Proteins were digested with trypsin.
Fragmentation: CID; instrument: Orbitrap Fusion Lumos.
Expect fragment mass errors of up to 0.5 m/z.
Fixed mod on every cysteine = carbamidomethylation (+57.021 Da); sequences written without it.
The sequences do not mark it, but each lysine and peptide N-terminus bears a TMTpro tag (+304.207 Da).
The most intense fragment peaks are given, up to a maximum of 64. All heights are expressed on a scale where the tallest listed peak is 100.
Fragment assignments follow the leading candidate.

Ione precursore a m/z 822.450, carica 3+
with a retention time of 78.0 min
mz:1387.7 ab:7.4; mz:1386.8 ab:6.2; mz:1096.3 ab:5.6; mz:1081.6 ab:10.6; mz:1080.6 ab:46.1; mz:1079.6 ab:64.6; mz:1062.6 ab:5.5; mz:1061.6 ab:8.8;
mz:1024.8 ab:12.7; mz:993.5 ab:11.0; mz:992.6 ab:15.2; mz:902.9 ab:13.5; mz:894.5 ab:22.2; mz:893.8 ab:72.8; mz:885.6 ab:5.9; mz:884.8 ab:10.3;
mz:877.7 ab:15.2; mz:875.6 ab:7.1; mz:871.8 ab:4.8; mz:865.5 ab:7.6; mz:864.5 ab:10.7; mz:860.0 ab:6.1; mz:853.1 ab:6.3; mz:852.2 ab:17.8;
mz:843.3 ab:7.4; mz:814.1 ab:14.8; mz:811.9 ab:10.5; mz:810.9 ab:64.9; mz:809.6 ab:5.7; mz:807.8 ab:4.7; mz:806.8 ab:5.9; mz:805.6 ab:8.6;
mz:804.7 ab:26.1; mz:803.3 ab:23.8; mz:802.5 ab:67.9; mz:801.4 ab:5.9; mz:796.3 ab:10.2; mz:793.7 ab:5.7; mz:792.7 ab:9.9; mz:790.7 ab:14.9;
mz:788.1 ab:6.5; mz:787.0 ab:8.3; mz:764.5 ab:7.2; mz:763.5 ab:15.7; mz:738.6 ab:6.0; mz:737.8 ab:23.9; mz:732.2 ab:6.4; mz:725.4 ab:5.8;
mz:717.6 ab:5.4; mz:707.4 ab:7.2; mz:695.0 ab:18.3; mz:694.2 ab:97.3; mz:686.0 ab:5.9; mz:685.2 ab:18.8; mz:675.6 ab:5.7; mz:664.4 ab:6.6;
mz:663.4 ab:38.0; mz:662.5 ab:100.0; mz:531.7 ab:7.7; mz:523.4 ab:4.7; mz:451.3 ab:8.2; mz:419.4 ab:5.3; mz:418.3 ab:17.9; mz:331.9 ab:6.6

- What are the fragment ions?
  451.3 (y1) | 662.5 (y3) | 331.9 (y3 2+) | 763.5 (y4) | 864.5 (y5) | 1024.8 (y17 2+) | 418.3 (b1) | 801.4 (b13 2+) | 852.2 (b14 2+) | 902.9 (b15 2+) | 792.7 (b13-H2O 2+) | 893.8 (b15-H2O 2+) | 694.2 (y10 2+ or b11 2+) | 737.8 (y11 2+ or b12 2+) | 992.6 (y6 or b7) | 1061.6 (b8-H2O or y7-H2O) | 1079.6 (y7 or b8) | 419.4 (b1 M+1) | 663.4 (y3 M+1) | 764.5 (y4 M+1) | 865.5 (y5 M+1)

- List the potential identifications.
  1. LPSDSSTSPPLSQTTPNK - secure, 99%

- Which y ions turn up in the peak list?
  y1, y3, y4, y5 and y17.

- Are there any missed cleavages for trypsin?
  No missed cleavages.

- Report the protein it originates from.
  Eyes absent homolog (Eya3, A0A0G2JZ01), residues 284 to 301 (other genes whose proteins hold it: 1).